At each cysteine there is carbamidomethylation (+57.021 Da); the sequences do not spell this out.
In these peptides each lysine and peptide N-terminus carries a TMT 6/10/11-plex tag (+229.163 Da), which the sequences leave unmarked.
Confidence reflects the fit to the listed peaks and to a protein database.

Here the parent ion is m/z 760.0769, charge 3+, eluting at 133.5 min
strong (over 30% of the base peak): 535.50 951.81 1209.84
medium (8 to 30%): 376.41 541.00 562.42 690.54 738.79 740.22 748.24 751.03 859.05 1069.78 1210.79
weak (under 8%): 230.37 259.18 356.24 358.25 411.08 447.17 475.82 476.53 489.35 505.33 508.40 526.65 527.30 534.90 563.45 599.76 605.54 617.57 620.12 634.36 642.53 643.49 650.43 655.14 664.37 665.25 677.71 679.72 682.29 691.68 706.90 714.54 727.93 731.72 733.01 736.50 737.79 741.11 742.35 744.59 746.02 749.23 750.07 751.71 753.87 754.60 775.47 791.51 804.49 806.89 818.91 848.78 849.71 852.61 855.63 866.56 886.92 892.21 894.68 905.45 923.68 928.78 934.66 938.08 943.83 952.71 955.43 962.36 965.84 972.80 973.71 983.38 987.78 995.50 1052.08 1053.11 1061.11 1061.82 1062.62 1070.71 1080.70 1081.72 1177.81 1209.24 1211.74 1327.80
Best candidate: PWEPLVEEPPANQWK (confidence 99%)
Formula: C102[13C]8H162N22[15N]2O28; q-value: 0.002; Protein match: NADH dehydrogenase [ubiquinone] 1 alpha subcomplex subunit 5 (Ndufa5, Q9CPP6); Taxon: Mus musculus; Observed mass: 2277.209 Da
Annotation: y1 at 376.41; y7^2+ at 535.50; b7^2+ at 541.00; y2 at 562.42; y2 iso1 at 563.45; b3 at 642.53; b3 iso1 at 643.49; y3 at 690.54; y3 iso1 at 691.68; y4 at 804.49; b5 at 852.61; b13^2+ at 859.05; b6 at 951.81; b6 iso1 at 952.71; y6 at 972.80; y6 iso1 at 973.71; y7 at 1069.78; y7 iso1 at 1070.71; b7 at 1080.70; b7 iso1 at 1081.72; b8 at 1209.84; b8 iso1 at 1210.79; y9 at 1327.80

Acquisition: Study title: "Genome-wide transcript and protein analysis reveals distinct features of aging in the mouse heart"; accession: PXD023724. Sample: Mus musculus. Sample details: strain: Diversity Outbred; material: heart; mixed in run: 10 mice of ages 6, 12 and 18 months, both sexes. The protein sample was treated with trypsin for digestion. Instrument: Orbitrap Fusion (fragmentation by CID). Low-resolution MS/MS; allow 0.5 m/z on fragment masses.